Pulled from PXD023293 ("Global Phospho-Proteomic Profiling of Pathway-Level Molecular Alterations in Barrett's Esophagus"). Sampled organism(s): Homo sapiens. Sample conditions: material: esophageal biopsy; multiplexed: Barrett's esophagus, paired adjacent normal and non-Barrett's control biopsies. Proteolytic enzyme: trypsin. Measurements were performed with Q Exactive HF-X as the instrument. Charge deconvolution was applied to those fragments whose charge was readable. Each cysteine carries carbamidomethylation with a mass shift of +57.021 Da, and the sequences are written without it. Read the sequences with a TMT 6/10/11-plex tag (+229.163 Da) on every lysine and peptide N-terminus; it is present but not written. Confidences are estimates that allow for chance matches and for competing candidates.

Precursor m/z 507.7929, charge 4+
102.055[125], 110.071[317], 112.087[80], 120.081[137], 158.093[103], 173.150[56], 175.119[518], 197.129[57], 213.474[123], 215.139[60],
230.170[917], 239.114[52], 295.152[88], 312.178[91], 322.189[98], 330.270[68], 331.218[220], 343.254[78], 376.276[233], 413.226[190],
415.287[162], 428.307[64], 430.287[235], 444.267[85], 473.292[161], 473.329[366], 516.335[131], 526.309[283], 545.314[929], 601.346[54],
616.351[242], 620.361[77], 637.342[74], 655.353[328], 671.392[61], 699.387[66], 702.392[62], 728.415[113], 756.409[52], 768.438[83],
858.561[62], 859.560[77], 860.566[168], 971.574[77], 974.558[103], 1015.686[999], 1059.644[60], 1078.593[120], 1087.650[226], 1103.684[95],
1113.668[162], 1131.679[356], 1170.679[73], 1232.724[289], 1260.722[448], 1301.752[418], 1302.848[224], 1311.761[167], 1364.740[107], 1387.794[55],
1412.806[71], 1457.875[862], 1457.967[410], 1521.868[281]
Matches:
1. TVDATGKEIELTHR	0.99
PTMs: only the fixed ones; Monoisotopic mass: 2027.1417 Da; Share of listed intensity explained: 51%; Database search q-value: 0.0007; Source protein: U4/U6 small nuclear ribonucleoprotein Prp3 (PRPF3, O43395); Residues: 264-277; Protein's organism: Homo sapiens; Precursor neutral mass: 2027.142 Da; Residues the ladder does not order: G6-K7
What each peak is:
y1	175.119
y2	312.178
y3	413.226
y4	526.309
y5	655.353
y6	768.438
y9	1311.761
y10	1412.806
b1	331.218
b2	430.287
b3	545.314
b4	616.351
b7	1131.679
b8	1260.722
y1-NH3	158.093
y2-NH3	295.152
y5-H2O	637.342
b5-H2O	699.387
b6-H2O	756.409
b7-H2O	1113.668
a7	1103.684
a8	1232.724
int. TGK	516.335
E immonium	102.055
H immonium	110.071
R-NH3 immonium	112.087
intact tag	230.170